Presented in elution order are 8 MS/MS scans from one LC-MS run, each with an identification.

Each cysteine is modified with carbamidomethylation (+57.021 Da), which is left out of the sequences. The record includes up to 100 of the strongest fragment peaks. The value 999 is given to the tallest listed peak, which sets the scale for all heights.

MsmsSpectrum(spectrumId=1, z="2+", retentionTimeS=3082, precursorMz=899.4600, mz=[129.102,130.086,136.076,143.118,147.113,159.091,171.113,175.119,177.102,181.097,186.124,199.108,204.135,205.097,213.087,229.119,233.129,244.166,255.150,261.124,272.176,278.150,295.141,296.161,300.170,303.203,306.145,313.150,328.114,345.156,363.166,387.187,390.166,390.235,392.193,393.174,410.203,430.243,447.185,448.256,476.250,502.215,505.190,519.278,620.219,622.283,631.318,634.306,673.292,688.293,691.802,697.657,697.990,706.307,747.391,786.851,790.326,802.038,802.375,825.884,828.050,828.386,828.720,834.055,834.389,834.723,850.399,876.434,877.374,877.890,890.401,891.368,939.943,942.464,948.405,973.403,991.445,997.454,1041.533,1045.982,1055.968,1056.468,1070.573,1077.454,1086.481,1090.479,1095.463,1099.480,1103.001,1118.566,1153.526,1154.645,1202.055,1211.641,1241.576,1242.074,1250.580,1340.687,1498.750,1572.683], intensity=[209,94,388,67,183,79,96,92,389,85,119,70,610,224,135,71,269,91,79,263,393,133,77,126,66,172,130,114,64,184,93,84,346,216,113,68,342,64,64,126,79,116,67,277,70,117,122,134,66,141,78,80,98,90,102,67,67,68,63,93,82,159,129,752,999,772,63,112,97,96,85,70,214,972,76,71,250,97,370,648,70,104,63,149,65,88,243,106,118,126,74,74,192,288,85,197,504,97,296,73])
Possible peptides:
- WIGTEGIVPVDNDNLR: fairly high
Modifications: none
Molecular formula: C79H124N22O26
Precursor error: -0.1 ppm
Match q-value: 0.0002
Peak labels:
m/z 159.091: imm W
m/z 175.119: y1
m/z 272.176: a2
m/z 300.170: b2
m/z 631.318: y5
m/z 828.386: y7-NH3
m/z 942.464: y8
m/z 1041.533: y9
m/z 1211.641: y11
m/z 1340.687: y12
m/z 1498.750: y14

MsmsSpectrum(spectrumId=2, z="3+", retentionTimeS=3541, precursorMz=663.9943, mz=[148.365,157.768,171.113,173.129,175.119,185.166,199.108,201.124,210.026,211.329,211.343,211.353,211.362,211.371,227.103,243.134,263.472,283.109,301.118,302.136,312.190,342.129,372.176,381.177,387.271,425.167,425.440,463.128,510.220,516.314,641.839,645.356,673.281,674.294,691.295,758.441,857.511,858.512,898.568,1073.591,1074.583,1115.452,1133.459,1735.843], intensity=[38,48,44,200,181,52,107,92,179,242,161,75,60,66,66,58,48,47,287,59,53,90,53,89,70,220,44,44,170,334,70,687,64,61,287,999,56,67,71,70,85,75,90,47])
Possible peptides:
- EPTAEYPEDTVIEELVR: high
Modifications: none
Molecular formula: C87H136N20O33
Precursor error: +1.6 ppm
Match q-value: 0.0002
Peak labels:
m/z 173.129: TV-CO internal
m/z 175.119: y1
m/z 199.108: a2
m/z 201.124: TV internal
m/z 227.103: b2
m/z 243.134: IE internal
m/z 302.136: TAE internal
m/z 342.129: PED internal
m/z 372.176: IEE internal
m/z 381.177: b4-H2O
m/z 387.271: y3
m/z 510.220: b5-H2O
m/z 516.314: y4
m/z 645.356: y5
m/z 673.281: b6-H2O
m/z 691.295: b6
m/z 758.441: y6
m/z 857.511: y7
m/z 1073.591: y9
m/z 1115.452: b10-H2O
m/z 1133.459: b10

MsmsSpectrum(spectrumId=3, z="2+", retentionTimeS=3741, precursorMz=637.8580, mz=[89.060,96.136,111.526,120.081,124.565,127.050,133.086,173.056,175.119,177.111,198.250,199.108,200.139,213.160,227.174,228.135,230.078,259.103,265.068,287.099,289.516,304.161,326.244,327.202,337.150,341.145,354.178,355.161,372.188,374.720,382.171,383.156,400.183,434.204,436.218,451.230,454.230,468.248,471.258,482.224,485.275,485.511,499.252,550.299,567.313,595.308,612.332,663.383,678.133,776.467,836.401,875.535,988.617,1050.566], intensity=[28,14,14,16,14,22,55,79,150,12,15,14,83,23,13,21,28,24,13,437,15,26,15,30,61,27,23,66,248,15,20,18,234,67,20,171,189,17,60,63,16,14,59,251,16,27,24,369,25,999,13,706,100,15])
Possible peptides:
- GDNLVLLVFER: high
Modifications: none
Molecular formula: C58H95N15O17
Precursor error: -1.2 ppm
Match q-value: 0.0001
Peak labels:
m/z 120.081: imm F
m/z 173.056: b2
m/z 175.119: y1
m/z 200.139: NL-CO internal
m/z 213.160: LV internal
m/z 227.174: LL internal
m/z 228.135: NL internal
m/z 230.078: DN internal
m/z 259.103: a3
m/z 287.099: b3
m/z 304.161: y2
m/z 326.244: LVL internal
m/z 327.202: NLV internal
m/z 372.188: a4
m/z 382.171: b4-H2O
m/z 383.156: b4-NH3
m/z 400.183: b4
m/z 434.204: y3-NH3
m/z 451.230: y3
m/z 471.258: a5
m/z 482.224: b5-NH3
m/z 499.252: b5
m/z 550.299: y4
m/z 595.308: b6-NH3
m/z 612.332: b6
m/z 663.383: y5
m/z 776.467: y6
m/z 875.535: y7
m/z 988.617: y8

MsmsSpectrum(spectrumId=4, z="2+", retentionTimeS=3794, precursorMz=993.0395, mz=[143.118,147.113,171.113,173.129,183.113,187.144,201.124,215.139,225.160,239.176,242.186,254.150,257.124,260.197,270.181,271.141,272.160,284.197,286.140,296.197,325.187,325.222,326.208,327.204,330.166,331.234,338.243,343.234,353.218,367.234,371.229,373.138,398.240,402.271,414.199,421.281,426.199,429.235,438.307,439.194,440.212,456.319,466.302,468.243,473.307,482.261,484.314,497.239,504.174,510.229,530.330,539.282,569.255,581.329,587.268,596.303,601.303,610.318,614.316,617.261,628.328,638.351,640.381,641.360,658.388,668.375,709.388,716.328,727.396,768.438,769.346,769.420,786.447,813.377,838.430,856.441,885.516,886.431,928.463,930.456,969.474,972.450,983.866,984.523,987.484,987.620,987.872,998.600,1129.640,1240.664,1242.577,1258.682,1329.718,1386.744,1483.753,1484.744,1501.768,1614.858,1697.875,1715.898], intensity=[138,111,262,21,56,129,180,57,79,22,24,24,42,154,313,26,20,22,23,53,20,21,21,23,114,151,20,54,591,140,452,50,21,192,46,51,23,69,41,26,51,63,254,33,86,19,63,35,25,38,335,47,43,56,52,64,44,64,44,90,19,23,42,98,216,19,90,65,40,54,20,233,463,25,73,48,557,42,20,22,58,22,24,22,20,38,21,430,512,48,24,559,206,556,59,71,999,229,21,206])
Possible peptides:
- GLVTIDGAEMLVQQGAAALK: high
Modifications: none
Molecular formula: C86H149N23O28S
Precursor error: -0.9 ppm
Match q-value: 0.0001
Peak labels:
m/z 143.118: a2
m/z 147.113: y1
m/z 171.113: b2
m/z 173.129: VT-CO internal
m/z 183.113: VT-H2O internal
m/z 187.144: TI-CO internal
m/z 201.124: VT internal
m/z 215.139: TI internal
m/z 242.186: a3
m/z 257.124: QQ internal
m/z 260.197: y2
m/z 270.181: b3
m/z 271.141: GAAA internal
m/z 286.140: IDG internal
m/z 327.204: AAAL internal
m/z 330.166: TID internal
m/z 331.234: y3
m/z 343.234: a4
m/z 353.218: b4-H2O
m/z 371.229: b4
m/z 373.138: DGAE internal
m/z 402.271: y4
m/z 429.235: VTID internal
m/z 456.319: a5
m/z 466.302: b5-H2O
m/z 473.307: y5
m/z 484.314: b5
m/z 530.330: y6
m/z 581.329: b6-H2O
m/z 638.351: b7-H2O
m/z 641.360: y7-NH3
m/z 658.388: y7
m/z 709.388: b8-H2O
m/z 727.396: b8
m/z 769.420: y8-NH3
m/z 786.447: y8
m/z 838.430: b9-H2O
m/z 856.441: b9
m/z 885.516: y9
m/z 969.474: b10-H2O
m/z 984.523: parent-NH3²⁺
m/z 987.484: b10
m/z 998.600: y10
m/z 1129.640: y11
m/z 1240.664: y12-H2O
m/z 1258.682: y12
m/z 1329.718: y13
m/z 1386.744: y14
m/z 1483.753: y15-H2O
m/z 1484.744: y15-NH3
m/z 1501.768: y15
m/z 1614.858: y16
m/z 1697.875: y17-H2O
m/z 1715.898: y17

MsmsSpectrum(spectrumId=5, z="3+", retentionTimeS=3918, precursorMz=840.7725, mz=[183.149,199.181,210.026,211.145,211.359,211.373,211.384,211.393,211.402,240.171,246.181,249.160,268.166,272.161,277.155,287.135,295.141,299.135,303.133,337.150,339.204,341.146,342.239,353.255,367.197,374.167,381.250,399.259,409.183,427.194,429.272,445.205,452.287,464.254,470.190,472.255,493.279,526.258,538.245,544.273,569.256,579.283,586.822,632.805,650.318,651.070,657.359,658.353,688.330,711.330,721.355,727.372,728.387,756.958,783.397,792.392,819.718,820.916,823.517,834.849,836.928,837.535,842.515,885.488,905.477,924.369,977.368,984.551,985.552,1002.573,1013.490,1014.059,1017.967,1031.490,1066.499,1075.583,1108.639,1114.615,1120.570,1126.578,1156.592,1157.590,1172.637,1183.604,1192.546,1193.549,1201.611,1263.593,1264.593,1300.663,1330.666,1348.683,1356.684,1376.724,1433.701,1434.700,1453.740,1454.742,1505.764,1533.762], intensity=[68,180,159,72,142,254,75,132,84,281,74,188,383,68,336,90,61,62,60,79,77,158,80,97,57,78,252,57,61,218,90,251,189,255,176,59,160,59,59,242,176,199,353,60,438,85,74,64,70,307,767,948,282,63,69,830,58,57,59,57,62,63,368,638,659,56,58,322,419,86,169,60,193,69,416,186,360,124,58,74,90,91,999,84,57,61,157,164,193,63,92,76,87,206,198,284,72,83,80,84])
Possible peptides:
- SAQSAVGSIETIGFPGILAAADAM[Oxidation]VK: high
Modifications: oxidation on M24
Molecular formula: C110H182N28O37S
Precursor error: +0.6 ppm
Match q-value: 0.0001
Peak labels:
m/z 246.181: y2
m/z 268.166: PGI internal
m/z 272.161: TIG internal
m/z 287.135: b3
m/z 374.167: b4
m/z 381.250: PGIL internal
m/z 427.194: b5-H2O
m/z 445.205: b5
m/z 452.287: PGILA internal
m/z 464.254: y4
m/z 526.258: b6-H2O
m/z 544.273: b6
m/z 579.283: y5
m/z 586.822: y12²⁺
m/z 650.318: y6
m/z 657.359: y7-CH4SO
m/z 688.330: b8
m/z 721.355: y7
m/z 783.397: b9-H2O
m/z 792.392: y8
m/z 905.477: y9
m/z 1013.490: b11-H2O
m/z 1075.583: y11
m/z 1108.639: y12-CH4SO
m/z 1126.578: b12-H2O
m/z 1172.637: y12
m/z 1183.604: b13-H2O
m/z 1201.611: b13
m/z 1330.666: b14-H2O
m/z 1348.683: b14
m/z 1376.724: y14

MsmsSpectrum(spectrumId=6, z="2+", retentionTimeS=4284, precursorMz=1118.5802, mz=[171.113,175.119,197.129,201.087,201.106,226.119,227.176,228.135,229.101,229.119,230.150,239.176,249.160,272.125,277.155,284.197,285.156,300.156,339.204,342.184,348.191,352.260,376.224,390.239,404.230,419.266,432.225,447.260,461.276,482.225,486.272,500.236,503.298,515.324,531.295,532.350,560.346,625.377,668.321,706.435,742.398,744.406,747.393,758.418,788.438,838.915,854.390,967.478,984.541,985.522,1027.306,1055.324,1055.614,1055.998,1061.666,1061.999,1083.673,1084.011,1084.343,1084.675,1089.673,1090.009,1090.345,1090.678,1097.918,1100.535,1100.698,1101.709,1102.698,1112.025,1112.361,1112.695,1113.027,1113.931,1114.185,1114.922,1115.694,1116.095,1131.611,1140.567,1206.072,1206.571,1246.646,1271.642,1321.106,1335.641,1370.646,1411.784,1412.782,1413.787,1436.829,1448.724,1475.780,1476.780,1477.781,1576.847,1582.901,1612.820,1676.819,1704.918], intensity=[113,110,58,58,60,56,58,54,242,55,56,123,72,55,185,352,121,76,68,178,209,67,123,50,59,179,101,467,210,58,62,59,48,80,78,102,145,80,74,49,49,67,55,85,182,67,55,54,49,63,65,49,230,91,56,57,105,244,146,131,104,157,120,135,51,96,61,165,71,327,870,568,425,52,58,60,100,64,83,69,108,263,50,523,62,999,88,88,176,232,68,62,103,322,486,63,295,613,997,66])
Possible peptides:
- VAIYLPMIPEAAITM[Oxidation]LACSR: fairly high
Modifications: oxidation on M15
Molecular formula: C99H166N24O28S3
Precursor error: -0.3 ppm
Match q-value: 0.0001
Peak labels:
m/z 171.113: b2
m/z 175.119: y1
m/z 272.125: EAA internal
m/z 284.197: b3
m/z 342.184: LPM internal
m/z 348.191: AIY internal
m/z 390.239: IYL internal
m/z 419.266: a4
m/z 447.260: b4
m/z 461.276: AIYL internal
m/z 532.350: a5
m/z 560.346: b5
m/z 668.321: y12²⁺
m/z 788.438: b7
m/z 838.915: y15²⁺
m/z 854.390: y7
m/z 967.478: y8
m/z 1271.642: y12-CH4SO
m/z 1335.641: y12
m/z 1448.724: y13
m/z 1612.820: y15-CH4SO
m/z 1676.819: y15

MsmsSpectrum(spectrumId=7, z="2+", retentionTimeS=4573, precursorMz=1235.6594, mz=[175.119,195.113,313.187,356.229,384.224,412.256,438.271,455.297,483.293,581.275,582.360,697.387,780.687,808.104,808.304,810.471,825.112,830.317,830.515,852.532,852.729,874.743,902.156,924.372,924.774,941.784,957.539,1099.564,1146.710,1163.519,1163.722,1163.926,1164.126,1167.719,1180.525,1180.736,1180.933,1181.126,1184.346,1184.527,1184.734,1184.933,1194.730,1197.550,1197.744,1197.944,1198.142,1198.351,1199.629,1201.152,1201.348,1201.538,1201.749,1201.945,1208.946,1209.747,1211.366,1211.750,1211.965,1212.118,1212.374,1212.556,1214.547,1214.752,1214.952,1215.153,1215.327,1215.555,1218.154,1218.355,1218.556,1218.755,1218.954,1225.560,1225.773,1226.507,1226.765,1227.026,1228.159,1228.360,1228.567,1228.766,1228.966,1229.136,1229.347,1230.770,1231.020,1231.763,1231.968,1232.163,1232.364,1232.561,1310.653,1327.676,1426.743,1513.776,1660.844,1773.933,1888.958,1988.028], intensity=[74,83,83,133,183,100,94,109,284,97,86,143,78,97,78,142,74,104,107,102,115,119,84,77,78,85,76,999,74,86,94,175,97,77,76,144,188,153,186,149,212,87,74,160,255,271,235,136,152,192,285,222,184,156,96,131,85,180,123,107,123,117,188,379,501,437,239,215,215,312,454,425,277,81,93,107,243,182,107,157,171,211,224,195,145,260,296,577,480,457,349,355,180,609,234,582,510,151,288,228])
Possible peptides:
- AAAGLVVDLFSVEVPEIEEEVVR: fairly high
Modifications: none
Molecular formula: C111H180N26O37
Precursor error: +1.6 ppm
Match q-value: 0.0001
Peak labels:
m/z 175.119: y1
m/z 313.187: AAGL internal
m/z 356.229: y3-NH3
m/z 384.224: b5
m/z 455.297: a6
m/z 483.293: b6
m/z 582.360: b7
m/z 697.387: b8
m/z 810.471: b9
m/z 957.539: b10
m/z 1099.564: y9
m/z 1310.653: y11-NH3
m/z 1327.676: y11
m/z 1426.743: y12
m/z 1513.776: y13
m/z 1660.844: y14
m/z 1773.933: y15
m/z 1888.958: y16
m/z 1988.028: y17

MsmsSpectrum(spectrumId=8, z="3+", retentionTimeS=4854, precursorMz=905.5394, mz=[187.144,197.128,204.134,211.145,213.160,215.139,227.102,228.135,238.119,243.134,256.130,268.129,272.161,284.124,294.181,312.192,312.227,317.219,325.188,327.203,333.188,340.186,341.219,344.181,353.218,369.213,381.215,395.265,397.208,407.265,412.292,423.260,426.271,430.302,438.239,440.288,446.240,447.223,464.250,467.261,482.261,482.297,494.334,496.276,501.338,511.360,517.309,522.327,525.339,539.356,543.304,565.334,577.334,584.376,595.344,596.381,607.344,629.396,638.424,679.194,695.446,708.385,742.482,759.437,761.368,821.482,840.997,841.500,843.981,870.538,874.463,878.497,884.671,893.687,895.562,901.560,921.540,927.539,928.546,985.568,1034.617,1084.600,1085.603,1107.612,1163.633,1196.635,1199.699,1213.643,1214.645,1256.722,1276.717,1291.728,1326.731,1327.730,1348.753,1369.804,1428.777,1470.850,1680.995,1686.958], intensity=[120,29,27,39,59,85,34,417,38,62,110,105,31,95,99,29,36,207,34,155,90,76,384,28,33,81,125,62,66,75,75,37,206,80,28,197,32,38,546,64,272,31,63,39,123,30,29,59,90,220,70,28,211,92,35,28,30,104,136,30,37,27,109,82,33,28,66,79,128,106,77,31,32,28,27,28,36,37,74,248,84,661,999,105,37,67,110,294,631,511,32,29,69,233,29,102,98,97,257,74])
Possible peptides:
- INLVVVGPELPLTLGLTDQLQALGIK: high
Modifications: none
Molecular formula: C125H216N30O36
Precursor error: -1.1 ppm
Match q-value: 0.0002
Peak labels:
m/z 228.135: b2
m/z 272.161: TLG internal
m/z 284.124: GPE internal
m/z 294.181: PLT-H2O internal
m/z 312.192: PLT internal
m/z 312.227: LVV internal
m/z 317.219: y3
m/z 327.203: NLV internal
m/z 340.186: PEL internal
m/z 341.219: b3
m/z 353.218: VVGP internal
m/z 397.208: GPEL internal
m/z 412.292: y4-H2O
m/z 423.260: b4-NH3
m/z 426.271: NLVV internal
m/z 430.302: y4
m/z 440.288: b4
m/z 482.297: PLTLG internal
m/z 501.338: y5
m/z 511.360: a5
m/z 522.327: b5-NH3
m/z 539.356: b5
m/z 629.396: y6
m/z 638.424: b6
m/z 695.446: b7
m/z 742.482: y7
m/z 840.997: y16²⁺
m/z 841.500: y16²⁺+i
m/z 870.538: y8
m/z 921.540: b9
m/z 985.568: y9
m/z 1034.617: b10
m/z 1199.699: y11
m/z 1256.722: y12
m/z 1369.804: y13
m/z 1470.850: y14
m/z 1680.995: y16

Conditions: The analysed material came from Synechocystis sp. PCC 6803 substr. GT-I. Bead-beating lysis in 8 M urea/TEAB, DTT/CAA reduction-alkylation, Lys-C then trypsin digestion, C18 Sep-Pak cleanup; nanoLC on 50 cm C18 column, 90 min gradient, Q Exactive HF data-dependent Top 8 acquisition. Sample details: strain: PCC 6803 substrain GT-I; material: cells; medium: BG-11; setting: turbidostat photobioreactor, artificial day-night light regime, 7% CO2. Protein cleavage by trypsin. How were the spectra acquired? On Q Exactive HF, using HCD.